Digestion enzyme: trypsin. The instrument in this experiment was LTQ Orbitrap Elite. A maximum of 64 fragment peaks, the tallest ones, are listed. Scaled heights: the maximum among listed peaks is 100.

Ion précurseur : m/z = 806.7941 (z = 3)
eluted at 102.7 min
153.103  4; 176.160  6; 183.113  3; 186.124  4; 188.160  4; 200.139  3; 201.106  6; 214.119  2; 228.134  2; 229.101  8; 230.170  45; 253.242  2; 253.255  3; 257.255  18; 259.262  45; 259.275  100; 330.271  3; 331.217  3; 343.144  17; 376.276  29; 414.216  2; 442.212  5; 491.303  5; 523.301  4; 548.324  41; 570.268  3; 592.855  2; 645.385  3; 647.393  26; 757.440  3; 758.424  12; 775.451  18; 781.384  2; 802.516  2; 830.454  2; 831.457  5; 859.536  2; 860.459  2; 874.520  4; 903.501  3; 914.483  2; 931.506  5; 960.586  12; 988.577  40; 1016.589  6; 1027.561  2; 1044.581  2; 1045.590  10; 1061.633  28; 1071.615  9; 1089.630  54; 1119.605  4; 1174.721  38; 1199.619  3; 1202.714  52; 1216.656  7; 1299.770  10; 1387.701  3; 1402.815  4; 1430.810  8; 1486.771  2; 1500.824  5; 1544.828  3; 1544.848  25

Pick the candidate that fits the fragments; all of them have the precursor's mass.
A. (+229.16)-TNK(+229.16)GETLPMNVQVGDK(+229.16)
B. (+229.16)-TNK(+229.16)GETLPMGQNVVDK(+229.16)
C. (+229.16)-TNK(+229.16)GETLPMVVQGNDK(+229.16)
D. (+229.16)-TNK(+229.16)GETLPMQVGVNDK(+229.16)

Choice A ((+229.16)-TNK(+229.16)GETLPMNVQVGDK(+229.16)). Per candidate, the matched b and y ions number 18 for A, 13 for B, 13 for C and 13 for D.

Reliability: near certain
Peaks accounted for: {"1089.630": "b6+", "1202.714": "b7+", "230.170": "whole tag", "548.324": "y3+", "988.577": "b5+", "1174.721": "a7+", "376.276": "y1+", "1061.633": "a6+", "647.393": "y4+", "1544.848": "b10+", "775.451": "y5+", "343.144": "internal-PMN", "960.586": "a5+", "758.424": "y5-NH3+", "1299.770": "b8+", "1071.615": "b6-H2O+", "1430.810": "b9+", "229.101": "internal-PM", "1216.656": "y9+", "201.106": "internal-PM-CO", "491.303": "y2+", "442.212": "internal-PMNV", "186.124": "internal-NV-CO", "874.520": "y6+", "1402.815": "a9+", "1119.605": "y8+", "757.440": "y5-H2O+", "570.268": "internal-PMNVQ", "200.139": "internal-VQ-CO", "331.217": "b1+", "1199.619": "y9-NH3+", "1044.581": "y15++", "592.855": "b7-H2O++", "228.134": "internal-VQ", "214.119": "internal-NV", "802.516": "b3+", "859.536": "b4+"}